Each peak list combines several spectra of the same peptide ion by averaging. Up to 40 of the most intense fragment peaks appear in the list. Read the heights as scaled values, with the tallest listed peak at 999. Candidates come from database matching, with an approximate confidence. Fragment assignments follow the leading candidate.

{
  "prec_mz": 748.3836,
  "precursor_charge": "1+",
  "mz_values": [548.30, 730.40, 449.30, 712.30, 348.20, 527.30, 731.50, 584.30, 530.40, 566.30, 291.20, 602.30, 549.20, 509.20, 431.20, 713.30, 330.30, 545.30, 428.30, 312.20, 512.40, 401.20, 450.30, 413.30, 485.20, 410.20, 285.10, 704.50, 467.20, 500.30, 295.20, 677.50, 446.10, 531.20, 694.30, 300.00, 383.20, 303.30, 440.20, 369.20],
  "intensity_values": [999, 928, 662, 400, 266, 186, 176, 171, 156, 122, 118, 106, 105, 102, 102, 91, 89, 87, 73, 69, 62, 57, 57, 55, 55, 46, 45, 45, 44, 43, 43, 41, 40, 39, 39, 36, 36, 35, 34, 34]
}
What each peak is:
291.20: y3
348.20: y4
449.30: y5
548.30: y6
545.30: b6
602.30: b7
431.20: y5-18
530.40: y6-18
383.20: b4-18
440.20: b5-18
527.30: b6-18
584.30: b7-18
730.40: precursor-18
450.30: y5 13C
549.20: y6 13C
Assignment: AEVTGSGK
How sure: very high
Mods: none
Elemental formula: C30H53N9O13
Matched intensity: 68%
Bond coverage: 6 of 7
Protein: Large ribosomal subunit protein uL4 (rplD, P60723)
Residues: 50-57
Organism: Escherichia coli
Residues whose order the peaks leave open: A1-E2

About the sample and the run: Derived from Escherichia coli. The fragmentation method was CID. Fragment m/z values are accurate only to about 0.5.